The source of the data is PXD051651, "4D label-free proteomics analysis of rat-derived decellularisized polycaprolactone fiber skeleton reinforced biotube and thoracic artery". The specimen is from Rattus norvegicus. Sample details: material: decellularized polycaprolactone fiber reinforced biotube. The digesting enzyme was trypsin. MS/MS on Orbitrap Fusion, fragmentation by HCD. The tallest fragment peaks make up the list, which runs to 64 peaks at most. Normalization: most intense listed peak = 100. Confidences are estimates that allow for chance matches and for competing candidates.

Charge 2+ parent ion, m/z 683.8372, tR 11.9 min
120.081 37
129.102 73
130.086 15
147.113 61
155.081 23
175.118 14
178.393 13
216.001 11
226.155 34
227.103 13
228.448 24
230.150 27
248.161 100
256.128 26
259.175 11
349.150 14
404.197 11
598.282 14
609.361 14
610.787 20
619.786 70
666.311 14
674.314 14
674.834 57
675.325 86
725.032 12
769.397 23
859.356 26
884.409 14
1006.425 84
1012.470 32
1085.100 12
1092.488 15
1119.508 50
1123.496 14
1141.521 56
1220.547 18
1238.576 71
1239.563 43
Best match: KPEQDC(cam)TFITK, 0.99
Elemental formula: C59H95N15O20S
Precursor mass error: -0.0 ppm
Cleavages seen: 10 of 10
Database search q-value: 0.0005
Protein: Dipeptidyl peptidase 4 (Dpp4, A0ABK0LYN6)
Location: 390-400
Organism: Rattus norvegicus
Order not fixed by the main ion series: none
Labelled peaks:
mz,ion
248.16,y_2
675.33,parent-NH3^2
1006.43,b_8
129.10,y_1-H2O
1238.58,y_10
619.79,y_10^2
147.11,y_1
674.83,parent-H2O^2
1141.52,y_9
1119.51,b_9
120.08,imm. F
226.16,b_2
1012.47,y_8
230.15,y_2-H2O
859.36,b_7
769.40,y_6
610.79,b_10^2
1220.55,b_10
130.09,y_1-NH3
1123.50,y_9-H2O
598.28,b_5
884.41,y_7
609.36,y_5
227.10,int PE